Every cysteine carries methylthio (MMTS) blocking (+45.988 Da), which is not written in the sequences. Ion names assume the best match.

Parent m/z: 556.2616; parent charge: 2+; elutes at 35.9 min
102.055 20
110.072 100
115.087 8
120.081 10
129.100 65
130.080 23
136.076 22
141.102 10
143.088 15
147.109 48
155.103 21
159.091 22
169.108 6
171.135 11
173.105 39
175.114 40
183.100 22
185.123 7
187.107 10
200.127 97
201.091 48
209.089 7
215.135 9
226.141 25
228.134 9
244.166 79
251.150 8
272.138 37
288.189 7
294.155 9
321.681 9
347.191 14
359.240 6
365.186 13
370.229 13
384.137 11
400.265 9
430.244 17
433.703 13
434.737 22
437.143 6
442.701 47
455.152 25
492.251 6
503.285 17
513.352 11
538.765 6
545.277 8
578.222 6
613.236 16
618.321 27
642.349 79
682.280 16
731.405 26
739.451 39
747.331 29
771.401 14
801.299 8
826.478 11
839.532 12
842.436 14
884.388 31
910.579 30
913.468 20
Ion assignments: 110.072 -> imm. H; 244.166 -> y2; 442.701 -> y7(2+); 884.388 -> y7; 747.331 -> y6; 455.152 -> internal-HSDD; 159.091 -> imm. W; 430.244 -> y3; 682.280 -> b6; 228.134 -> b2; 545.277 -> y4
Proposed peptide: NIHSDDWPK
P(correct): 99%
Elemental formula: C49H70N14O16
Monoisotopic mass: 1110.5094 Da
Error: -0.7 ppm
Share of listed intensity explained: 26%
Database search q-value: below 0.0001
Measured neutral mass: 1110.509 Da

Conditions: Sampled organism(s): Gallus gallus. Sample conditions: strain: specific-pathogen-free White Leghorn; material: spleen; time: 4 days post-infection. enzyme=trypsin. MS used: Q Exactive.